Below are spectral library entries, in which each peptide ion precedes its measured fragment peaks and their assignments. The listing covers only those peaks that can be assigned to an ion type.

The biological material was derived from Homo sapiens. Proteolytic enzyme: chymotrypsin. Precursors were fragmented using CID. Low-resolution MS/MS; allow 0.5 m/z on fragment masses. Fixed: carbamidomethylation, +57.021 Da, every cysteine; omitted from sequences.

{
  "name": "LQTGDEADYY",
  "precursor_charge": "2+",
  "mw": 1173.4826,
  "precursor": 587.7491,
  "x": [182.09, 345.15, 460.17, 497.20, 515.27, 531.20, 532.19, 578.73, 644.33, 660.22, 715.32, 830.35, 832.28, 975.41, 993.43, 994.40],
  "rel_int": [15.0, 14.0, 7.2, 11.0, 14.1, 22.4, 5.8, 100.0, 17.3, 9.0, 14.2, 29.4, 4.7, 8.5, 76.7, 18.0],
  "ann": ["y1+", "y2+", "y3+", "b5-H2O+", "b5+", "y4+", "y4+ iso1", "precursor-H2O++", "b6+", "y5+", "b7+", "b8+", "y7+", "b9-H2O+", "b9+", "b9+ iso1"]
}
Chance of being right: 0.99

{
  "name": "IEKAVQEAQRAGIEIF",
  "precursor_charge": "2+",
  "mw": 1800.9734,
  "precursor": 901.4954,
  "x": [541.37, 641.61, 669.35, 762.67, 780.69, 798.42, 805.33, 806.42, 819.22, 845.31, 852.49, 869.53, 870.67, 933.56, 997.53, 1004.58, 1133.72, 1134.65, 1153.65, 1224.72, 1225.62, 1261.66, 1262.63, 1281.67, 1360.75, 1394.71, 1395.77, 1431.79, 1432.81],
  "rel_int": [5.2, 11.2, 5.5, 72.2, 20.0, 5.3, 28.9, 7.2, 100.0, 11.9, 7.0, 9.3, 4.4, 4.9, 5.6, 8.0, 13.6, 6.5, 9.0, 8.3, 6.7, 10.7, 8.2, 4.9, 4.7, 6.3, 6.0, 4.5, 4.9],
  "ann": ["b5+", "b12++", "b6+", "b14++", "y14++", "b7+", "y7+", "y7+ iso1", "b15++", "y15++", "b8-NH3+", "b8+", "b8+ iso1", "y8+", "b9+", "y9+", "y10+", "y10+ iso1", "b10+", "b11+", "b11+ iso1", "y11+", "y11+ iso1", "b12+", "y12+", "b13+", "b13+ iso1", "y13+", "y13+ iso1"]
}
Chance of being right: 0.99